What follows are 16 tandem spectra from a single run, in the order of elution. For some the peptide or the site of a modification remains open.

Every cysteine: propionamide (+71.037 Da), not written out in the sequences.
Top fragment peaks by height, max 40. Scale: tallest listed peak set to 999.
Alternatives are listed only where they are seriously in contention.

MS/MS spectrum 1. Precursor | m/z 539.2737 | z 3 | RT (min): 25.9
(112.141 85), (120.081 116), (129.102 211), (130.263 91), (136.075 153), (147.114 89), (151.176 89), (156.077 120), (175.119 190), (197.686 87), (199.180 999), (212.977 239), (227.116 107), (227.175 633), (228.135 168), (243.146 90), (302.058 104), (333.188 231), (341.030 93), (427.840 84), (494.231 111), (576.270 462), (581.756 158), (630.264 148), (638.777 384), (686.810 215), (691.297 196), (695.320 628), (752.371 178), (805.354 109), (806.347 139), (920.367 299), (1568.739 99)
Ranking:
#1 LLLNNKDNN(deam)GGEASR [99%]
Modifications: deamidation on N9
Theoretical neutral mass: 1614.7962 Da
Species: Bos taurus
Residues the ladder does not order: N5-K6, D7-N8, G10-E12, A13-S14
Annotation:
m/z 175.119: y1
m/z 333.188: y3
m/z 576.270: y6
m/z 691.297: y7
m/z 920.367: y9
m/z 581.756: y11 2+
m/z 638.777: y12 2+
m/z 695.320: y13 2+
m/z 227.175: b2
m/z 630.264: y12-NH3 2+
m/z 686.810: y13-NH3 2+
m/z 199.180: a2
m/z 228.135: internal LN
m/z 243.146: internal NK

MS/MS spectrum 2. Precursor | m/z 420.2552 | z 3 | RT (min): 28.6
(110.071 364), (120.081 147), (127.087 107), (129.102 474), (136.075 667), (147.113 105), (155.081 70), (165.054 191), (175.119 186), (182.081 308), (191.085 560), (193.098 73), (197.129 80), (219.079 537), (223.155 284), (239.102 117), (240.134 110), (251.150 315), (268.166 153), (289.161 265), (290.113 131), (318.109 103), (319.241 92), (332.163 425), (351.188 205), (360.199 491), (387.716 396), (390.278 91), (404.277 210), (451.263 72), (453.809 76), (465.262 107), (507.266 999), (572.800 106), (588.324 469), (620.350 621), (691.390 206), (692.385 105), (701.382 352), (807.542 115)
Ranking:
#1 VKKPVIAAVNGY [80%]
Annotation:
m/z 182.081: y1
m/z 239.102: y2
m/z 807.542: b8
m/z 404.277: b8 2+
m/z 453.809: b9 2+
m/z 136.075: immonium Y

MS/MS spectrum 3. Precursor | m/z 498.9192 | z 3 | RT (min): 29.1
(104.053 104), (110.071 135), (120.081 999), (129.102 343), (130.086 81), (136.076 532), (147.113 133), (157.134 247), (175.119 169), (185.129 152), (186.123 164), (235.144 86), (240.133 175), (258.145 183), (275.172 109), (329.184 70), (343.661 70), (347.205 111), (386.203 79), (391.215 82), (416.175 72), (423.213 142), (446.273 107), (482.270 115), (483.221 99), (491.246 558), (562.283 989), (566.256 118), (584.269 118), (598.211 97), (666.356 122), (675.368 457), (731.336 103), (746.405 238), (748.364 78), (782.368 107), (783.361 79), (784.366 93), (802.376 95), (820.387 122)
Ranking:
#1 EKQDTFALASQ(deam)QK [85%]
#2 EKQDTFALASQQ(deam)K [10%]
Modifications: deamidation on Q11
Theoretical neutral mass: 1493.7362 Da
Species: Bos taurus
Residues the ladder does not order: E1-K2, D4-F6, S10-Q11
Annotation, assuming the first:
m/z 147.113: y1
m/z 275.172: y2
m/z 491.246: y4
m/z 562.283: y5
m/z 675.368: y6
m/z 746.405: y7
m/z 258.145: b2
m/z 386.203: b3
m/z 820.387: b7
m/z 129.102: y1-H2O
m/z 130.086: y1-NH3
m/z 329.184: y6-H2O 2+
m/z 240.133: b2-H2O
m/z 483.221: b4-H2O
m/z 584.269: b5-H2O
m/z 731.336: b6-H2O
m/z 802.376: b7-H2O
m/z 157.134: internal AL-CO
m/z 185.129: internal AL
m/z 416.175: internal ASQ(deam)Q
m/z 120.081: immonium F

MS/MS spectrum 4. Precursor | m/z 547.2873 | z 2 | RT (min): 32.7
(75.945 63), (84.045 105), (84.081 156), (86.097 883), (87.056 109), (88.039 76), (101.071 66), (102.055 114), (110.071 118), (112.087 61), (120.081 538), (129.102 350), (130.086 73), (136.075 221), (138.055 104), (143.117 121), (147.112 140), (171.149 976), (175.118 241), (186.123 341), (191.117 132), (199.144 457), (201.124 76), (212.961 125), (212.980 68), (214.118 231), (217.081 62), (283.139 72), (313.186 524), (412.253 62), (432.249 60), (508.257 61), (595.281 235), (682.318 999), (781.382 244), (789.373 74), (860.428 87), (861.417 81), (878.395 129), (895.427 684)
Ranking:
#1 VVNVSSIM(diox)GR [85%]
Modifications: dioxidation on M8
Theoretical neutral mass: 1092.5597 Da
Species: Bos taurus
Residues the ladder does not order: I7-G9
Annotation:
m/z 175.118: y1
m/z 508.257: y4
m/z 595.281: y5
m/z 682.318: y6
m/z 781.382: y7
m/z 895.427: y8
m/z 199.144: b2
m/z 313.186: b3
m/z 412.253: b4
m/z 878.395: y8-NH3
m/z 171.149: a2
m/z 186.123: internal VN-CO
m/z 201.124: internal SI
m/z 214.118: internal VN
m/z 86.097: immonium L/I
m/z 87.056: immonium N
m/z 112.087: immonium R-NH3

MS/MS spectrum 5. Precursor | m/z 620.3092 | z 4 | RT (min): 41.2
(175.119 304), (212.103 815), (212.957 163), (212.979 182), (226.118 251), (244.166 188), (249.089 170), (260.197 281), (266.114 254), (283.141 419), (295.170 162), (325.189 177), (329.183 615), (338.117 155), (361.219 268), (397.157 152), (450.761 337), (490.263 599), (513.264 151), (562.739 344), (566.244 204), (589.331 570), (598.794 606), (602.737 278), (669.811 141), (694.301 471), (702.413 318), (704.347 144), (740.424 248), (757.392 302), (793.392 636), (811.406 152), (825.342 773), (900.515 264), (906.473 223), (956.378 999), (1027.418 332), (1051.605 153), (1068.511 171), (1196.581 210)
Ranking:
#1 SANPHDHPVIQPNYLSTETDIK at M+2 [90%]
Modifications: none
Theoretical neutral mass: 2475.2030 Da
Species: Bos taurus
Residues the ladder does not order: S1-I10, P12-N13, S16-D20, I21-K22
Annotation:
m/z 260.197: y2
m/z 793.392: y7
m/z 906.473: y8
m/z 1068.511: b10
m/z 1196.581: b11
m/z 598.794: b11 2+
m/z 704.347: b13 2+

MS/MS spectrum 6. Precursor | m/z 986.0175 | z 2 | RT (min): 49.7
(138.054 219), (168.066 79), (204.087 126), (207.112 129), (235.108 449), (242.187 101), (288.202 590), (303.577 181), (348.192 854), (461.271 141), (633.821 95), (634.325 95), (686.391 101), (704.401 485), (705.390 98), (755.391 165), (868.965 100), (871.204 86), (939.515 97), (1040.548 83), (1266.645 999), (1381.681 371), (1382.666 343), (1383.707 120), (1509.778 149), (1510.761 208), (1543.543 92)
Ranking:
#1 SFLLKDPETSHQLADLR at M+1 [99%]
Modifications: none
Theoretical neutral mass: 1969.0269 Da
Species: Bos taurus
Residues the ladder does not order: S1-F2, P7-E8, S10-Q12, L13-D15, L16-R17
Annotation:
m/z 288.202: y2
m/z 939.515: y8
m/z 1040.548: y9
m/z 1266.645: y11
m/z 633.821: y11 2+
m/z 1381.681: y12
m/z 1509.778: y13
m/z 755.391: y13 2+
m/z 235.108: b2
m/z 348.192: b3
m/z 461.271: b4
m/z 704.401: b6
m/z 1383.707: b12
m/z 686.391: b6-H2O
m/z 207.112: a2
m/z 242.187: internal LK
m/z 634.325: y11 2+ isotope

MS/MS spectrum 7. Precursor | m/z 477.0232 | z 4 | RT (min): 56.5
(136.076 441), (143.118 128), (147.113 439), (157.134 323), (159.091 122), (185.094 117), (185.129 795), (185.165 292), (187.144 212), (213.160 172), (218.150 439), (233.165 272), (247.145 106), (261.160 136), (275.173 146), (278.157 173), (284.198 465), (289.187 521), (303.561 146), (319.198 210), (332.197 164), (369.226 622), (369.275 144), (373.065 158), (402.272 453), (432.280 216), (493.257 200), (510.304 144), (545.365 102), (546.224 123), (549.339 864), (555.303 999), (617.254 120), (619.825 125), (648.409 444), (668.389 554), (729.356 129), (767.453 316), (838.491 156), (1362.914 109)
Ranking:
#1 QTFGEAIKQPGVVFIAAK at M+1 [90%]
Modifications: none
Theoretical neutral mass: 1903.0567 Da
Residues the ladder does not order: Q1-V12
Annotation:
m/z 147.113: y1
m/z 218.150: y2
m/z 289.187: y3
m/z 402.272: y4
m/z 549.339: y5
m/z 275.173: y5 2+
m/z 648.409: y6
m/z 546.224: b5-NH3
m/z 617.254: b6-NH3
m/z 729.356: b7-H2O
m/z 493.257: b9-H2O 2+
m/z 619.825: b12-H2O 2+
m/z 332.197: internal FIA

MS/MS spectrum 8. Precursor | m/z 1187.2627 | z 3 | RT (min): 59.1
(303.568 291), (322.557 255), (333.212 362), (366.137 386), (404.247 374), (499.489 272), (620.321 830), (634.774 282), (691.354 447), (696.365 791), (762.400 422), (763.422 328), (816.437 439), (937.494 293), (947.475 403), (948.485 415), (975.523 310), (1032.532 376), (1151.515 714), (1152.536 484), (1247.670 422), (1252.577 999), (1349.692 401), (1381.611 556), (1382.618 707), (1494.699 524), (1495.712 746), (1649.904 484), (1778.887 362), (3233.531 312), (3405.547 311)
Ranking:
#1 KPSQPASPGLANVTTTVEGN(deam)ILETGM(ox)GQAASEASVK at M+2 [70%]
#2 KPSQPASPGLAN(deam)VTTTVEGNILETGM(ox)GQAASEASVK at M+2 [15%]
#3 KPSQPASPGLANVTTTVEGNILETGM(ox)GQAASEASVK at M+3 [5%]
Species: Bos taurus
Annotation, assuming the first:
m/z 333.212: y3
m/z 404.247: y4
m/z 620.321: y6
m/z 691.354: y7
m/z 762.400: y8
m/z 947.475: y10
m/z 1151.515: y12
m/z 1252.577: y13
m/z 1381.611: y14
m/z 1494.699: y15
m/z 696.365: b7
m/z 1247.670: b13
m/z 1649.904: b17
m/z 1032.532: b21 2+
m/z 816.437: b17-H2O 2+
m/z 948.485: y10 isotope
m/z 1382.618: y14 isotope
m/z 1495.712: y15 isotope

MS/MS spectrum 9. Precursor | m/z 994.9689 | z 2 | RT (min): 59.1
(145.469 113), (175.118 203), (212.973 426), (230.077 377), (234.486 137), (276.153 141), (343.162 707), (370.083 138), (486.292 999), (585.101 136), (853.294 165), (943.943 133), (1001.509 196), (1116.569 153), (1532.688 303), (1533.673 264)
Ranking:
#1 NDIIGGCENPCMIPIEK at M+1 [90%]
Modifications: only the fixed ones
Theoretical neutral mass: 1986.9213 Da
Residues the ladder does not order: N1-D2, G5-N9, P10-I13, P14-I15, E16-K17
Annotation:
m/z 276.153: y2
m/z 486.292: y4
m/z 1001.509: y8
m/z 1532.688: y13
m/z 230.077: b2
m/z 343.162: b3

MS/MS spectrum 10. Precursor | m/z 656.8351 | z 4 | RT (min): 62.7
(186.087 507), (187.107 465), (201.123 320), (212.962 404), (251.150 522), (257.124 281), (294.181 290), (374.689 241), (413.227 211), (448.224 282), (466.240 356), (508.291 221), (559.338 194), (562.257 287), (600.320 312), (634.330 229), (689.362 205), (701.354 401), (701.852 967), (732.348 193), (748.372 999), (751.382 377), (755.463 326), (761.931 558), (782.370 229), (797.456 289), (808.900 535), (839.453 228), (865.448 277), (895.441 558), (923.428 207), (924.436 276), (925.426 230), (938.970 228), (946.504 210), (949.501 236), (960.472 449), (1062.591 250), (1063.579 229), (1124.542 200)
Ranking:
#1 LHGGTPANFLDVGGGATVHQ(deam)VTEAFK [80%]
Annotation:
m/z 294.181: y2
m/z 960.472: y8
m/z 701.852: y14 2+
m/z 751.382: y15 2+
m/z 808.900: y16 2+
m/z 865.448: y17 2+
m/z 938.970: y18 2+
m/z 251.150: b2
m/z 466.240: b5
m/z 634.330: b7
m/z 748.372: b8
m/z 374.689: b8 2+
m/z 895.441: b9
m/z 448.224: b9 2+
m/z 186.087: internal AN
m/z 201.123: internal TV

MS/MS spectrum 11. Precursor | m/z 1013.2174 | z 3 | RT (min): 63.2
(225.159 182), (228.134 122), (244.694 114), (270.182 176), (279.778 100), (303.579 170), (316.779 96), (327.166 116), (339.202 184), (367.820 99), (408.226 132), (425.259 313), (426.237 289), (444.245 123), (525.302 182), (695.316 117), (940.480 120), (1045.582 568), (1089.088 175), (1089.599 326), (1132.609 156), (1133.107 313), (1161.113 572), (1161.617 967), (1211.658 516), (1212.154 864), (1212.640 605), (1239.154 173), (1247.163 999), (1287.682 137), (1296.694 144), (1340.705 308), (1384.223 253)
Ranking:
#1 AVVSSVATGSSPGVILTTYLRPGGQPDLHR at M+2 [90%]
Modifications: none
Theoretical neutral mass: 3034.6200 Da
Species: Bos taurus
Residues the ladder does not order: A1-V3, G9-S10, P12-L20, R21-D27, L28-R30
Annotation:
m/z 425.259: y3
m/z 1132.609: y10
m/z 1045.582: y19 2+
m/z 1089.088: y20 2+
m/z 1161.113: y22 2+
m/z 1211.658: y23 2+
m/z 1247.163: y24 2+
m/z 1296.694: y25 2+
m/z 270.182: b3
m/z 444.245: b5
m/z 1287.682: y25-H2O 2+
m/z 339.202: b4-H2O
m/z 426.237: b5-H2O
m/z 525.302: b6-H2O
m/z 1089.599: y20 2+ isotope
m/z 1161.617: y22 2+ isotope
m/z 1212.154: y23 2+ isotope

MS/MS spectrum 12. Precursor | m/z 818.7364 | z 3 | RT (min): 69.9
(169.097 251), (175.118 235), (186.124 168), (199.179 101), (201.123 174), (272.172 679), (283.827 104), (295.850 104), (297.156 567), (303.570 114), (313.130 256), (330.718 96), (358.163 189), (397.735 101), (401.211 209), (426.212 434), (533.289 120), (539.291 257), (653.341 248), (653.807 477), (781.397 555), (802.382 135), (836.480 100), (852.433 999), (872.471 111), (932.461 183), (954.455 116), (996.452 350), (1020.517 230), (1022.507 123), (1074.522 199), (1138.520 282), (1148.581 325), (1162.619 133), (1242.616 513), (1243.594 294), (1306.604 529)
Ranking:
#1 (fo)-FHILNQAPAQPASDM(ox)FQLEPR [90%]
Modifications: formylation on the N-terminus and oxidation on M15
Theoretical neutral mass: 2453.1798 Da
Species: Bos taurus
Residues the ladder does not order: F1-H2, P8-A9, P11-A12, S13-L18
Annotation:
m/z 175.118: y1
m/z 272.172: y2
m/z 401.211: y3
m/z 1138.520: y9
m/z 1306.604: y11
m/z 653.807: y11 2+
m/z 313.130: b2
m/z 426.212: b3
m/z 539.291: b4
m/z 653.341: b5
m/z 781.397: b6
m/z 852.433: b7
m/z 1020.517: b9
m/z 1148.581: b10
m/z 1074.522: y9-CH4SO
m/z 1242.616: y11-CH4SO
m/z 932.461: b8-NH3
m/z 169.097: internal AP
m/z 297.156: internal QAP

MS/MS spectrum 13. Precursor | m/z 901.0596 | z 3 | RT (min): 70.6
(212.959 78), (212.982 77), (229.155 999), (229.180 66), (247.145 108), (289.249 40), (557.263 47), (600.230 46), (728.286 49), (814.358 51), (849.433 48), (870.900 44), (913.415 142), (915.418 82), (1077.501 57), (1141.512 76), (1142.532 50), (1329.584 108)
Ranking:
#1 M(ox)SQSLNHVPMPSDWNQWNCEPL at M+1 [55%]
Annotation:
m/z 229.155: y2
m/z 814.358: b7
m/z 913.415: b8
m/z 1141.512: b10

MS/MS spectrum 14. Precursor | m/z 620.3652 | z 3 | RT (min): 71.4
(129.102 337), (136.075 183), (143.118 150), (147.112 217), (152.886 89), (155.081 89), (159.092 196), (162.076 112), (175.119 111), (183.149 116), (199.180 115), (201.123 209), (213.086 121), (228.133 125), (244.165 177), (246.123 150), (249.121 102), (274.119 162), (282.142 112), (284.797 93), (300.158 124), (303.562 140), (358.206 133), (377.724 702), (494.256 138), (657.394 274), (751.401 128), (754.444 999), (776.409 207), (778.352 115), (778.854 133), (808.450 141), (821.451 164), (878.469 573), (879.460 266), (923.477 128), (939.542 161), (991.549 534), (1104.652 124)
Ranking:
#1 GLISHLEAGILPSVLNPK at M+1 [90%]
Modifications: none
Theoretical neutral mass: 1857.0724 Da
Species: Bos taurus
Residues the ladder does not order: G1-A8, S13-L15
Annotation:
m/z 147.112: y1
m/z 244.165: y2
m/z 358.206: y3
m/z 657.394: y6
m/z 754.444: y7
m/z 377.724: y7 2+
m/z 821.451: b8
m/z 878.469: b9
m/z 991.549: b10
m/z 1104.652: b11
m/z 129.102: y1-H2O
m/z 143.118: a2
m/z 201.123: internal IS
m/z 228.133: internal LN

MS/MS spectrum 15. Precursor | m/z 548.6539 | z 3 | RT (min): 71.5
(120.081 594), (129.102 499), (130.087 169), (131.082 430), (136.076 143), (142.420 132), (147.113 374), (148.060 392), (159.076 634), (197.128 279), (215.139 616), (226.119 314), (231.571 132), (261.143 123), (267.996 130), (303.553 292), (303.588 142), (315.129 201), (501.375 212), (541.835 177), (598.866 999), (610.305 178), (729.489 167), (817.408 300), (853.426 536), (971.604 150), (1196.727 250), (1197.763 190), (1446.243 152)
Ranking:
#1 TGSSIPQELLDKLIK at M+2 [90%]
Modifications: none
Theoretical neutral mass: 1640.9349 Da
Species: Bos taurus
Residues the ladder does not order: T1-G2, S3-I5, P6-Q7, E8-L9, L10-D11, K12-I14
Annotation:
m/z 147.113: y1
m/z 501.375: y4
m/z 729.489: y6
m/z 971.604: y8
m/z 1196.727: y10
m/z 598.866: y10 2+
m/z 159.076: b2
m/z 129.102: y1-H2O
m/z 130.087: y1-NH3
m/z 541.835: y9-NH3 2+
m/z 315.129: b4-H2O
m/z 131.082: a2
m/z 226.119: internal PQ

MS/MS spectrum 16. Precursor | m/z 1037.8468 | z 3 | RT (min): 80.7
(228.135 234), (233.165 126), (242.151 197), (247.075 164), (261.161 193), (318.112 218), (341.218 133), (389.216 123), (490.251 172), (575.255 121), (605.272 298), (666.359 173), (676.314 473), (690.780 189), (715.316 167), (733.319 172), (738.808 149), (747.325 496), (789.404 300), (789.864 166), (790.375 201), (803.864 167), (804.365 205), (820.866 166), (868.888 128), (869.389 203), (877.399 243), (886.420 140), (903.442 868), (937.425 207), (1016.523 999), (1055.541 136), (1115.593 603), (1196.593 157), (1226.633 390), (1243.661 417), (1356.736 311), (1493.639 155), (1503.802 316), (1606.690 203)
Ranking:
#1 INEM(ox)APHQPDSQEIFLQVLNLADDEVK at M+2 [95%]
Modifications: oxidation on M4
Theoretical neutral mass: 3108.5074 Da
Species: Bos taurus
Residues the ladder does not order: I1-N2, E3-A5, P6-Q8, P9-E13, D24-K27
Annotation:
m/z 490.251: y4
m/z 605.272: y5
m/z 676.314: y6
m/z 789.404: y7
m/z 903.442: y8
m/z 1016.523: y9
m/z 1115.593: y10
m/z 1243.661: y11
m/z 1356.736: y12
m/z 1503.802: y13
m/z 228.135: b2
m/z 575.255: b5
m/z 937.425: b8
m/z 1493.639: b13
m/z 747.325: b13 2+
m/z 1606.690: b14
m/z 803.864: b14 2+
m/z 877.399: b15 2+
m/z 886.420: y8-NH3
m/z 1226.633: y11-NH3
m/z 738.808: b13-NH3 2+
m/z 868.888: b15-NH3 2+
m/z 233.165: internal IF-CO
m/z 242.151: internal LQ
m/z 261.161: internal IF
m/z 341.218: internal LQV
m/z 389.216: internal FLQ
m/z 804.365: b14 2+ isotope
m/z 869.389: b15-NH3 2+ isotope

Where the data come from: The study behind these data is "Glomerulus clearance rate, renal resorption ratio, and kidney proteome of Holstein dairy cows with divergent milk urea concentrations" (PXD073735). Organism of origin: Bos taurus. Conditions of this sample: strain: German Holstein; material: kidney cortex and medulla; medium: total mixed ration, 15% crude protein. The proteins underwent trypsin digestion. The experiment used Q Exactive HF as its mass spectrometer.